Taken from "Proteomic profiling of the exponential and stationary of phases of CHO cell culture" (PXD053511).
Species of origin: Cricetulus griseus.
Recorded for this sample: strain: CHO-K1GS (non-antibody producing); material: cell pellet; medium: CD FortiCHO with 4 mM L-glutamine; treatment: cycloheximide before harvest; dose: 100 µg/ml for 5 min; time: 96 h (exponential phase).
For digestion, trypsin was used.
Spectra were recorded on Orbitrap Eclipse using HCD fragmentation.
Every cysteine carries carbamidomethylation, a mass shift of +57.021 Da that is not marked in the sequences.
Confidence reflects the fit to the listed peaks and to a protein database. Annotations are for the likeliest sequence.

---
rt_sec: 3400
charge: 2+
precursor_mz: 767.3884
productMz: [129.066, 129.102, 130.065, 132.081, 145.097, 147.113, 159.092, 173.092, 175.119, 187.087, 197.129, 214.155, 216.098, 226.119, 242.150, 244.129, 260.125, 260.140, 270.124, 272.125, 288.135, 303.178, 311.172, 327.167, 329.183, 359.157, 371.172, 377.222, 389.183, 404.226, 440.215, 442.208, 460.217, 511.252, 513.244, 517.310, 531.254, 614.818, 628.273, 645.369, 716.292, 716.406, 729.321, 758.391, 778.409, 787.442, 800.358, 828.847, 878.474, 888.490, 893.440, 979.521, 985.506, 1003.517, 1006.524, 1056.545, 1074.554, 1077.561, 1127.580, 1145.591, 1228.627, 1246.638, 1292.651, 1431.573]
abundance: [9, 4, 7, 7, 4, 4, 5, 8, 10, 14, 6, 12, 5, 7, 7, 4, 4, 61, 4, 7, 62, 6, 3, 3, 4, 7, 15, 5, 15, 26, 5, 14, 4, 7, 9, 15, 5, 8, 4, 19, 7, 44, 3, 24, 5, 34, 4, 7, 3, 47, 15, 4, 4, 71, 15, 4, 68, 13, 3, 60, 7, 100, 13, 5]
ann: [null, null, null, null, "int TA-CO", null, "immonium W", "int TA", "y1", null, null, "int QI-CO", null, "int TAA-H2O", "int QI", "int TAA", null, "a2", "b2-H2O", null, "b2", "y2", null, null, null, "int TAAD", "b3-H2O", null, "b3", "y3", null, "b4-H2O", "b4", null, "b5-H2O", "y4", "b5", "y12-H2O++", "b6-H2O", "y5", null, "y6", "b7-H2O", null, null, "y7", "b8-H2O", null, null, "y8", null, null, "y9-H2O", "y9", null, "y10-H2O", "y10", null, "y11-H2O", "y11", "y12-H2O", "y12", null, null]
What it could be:
#1 TWTAADTAAQITQR (confidence 99%)
Intensity explained: 79%; Residues the ladder does not order: T1-W2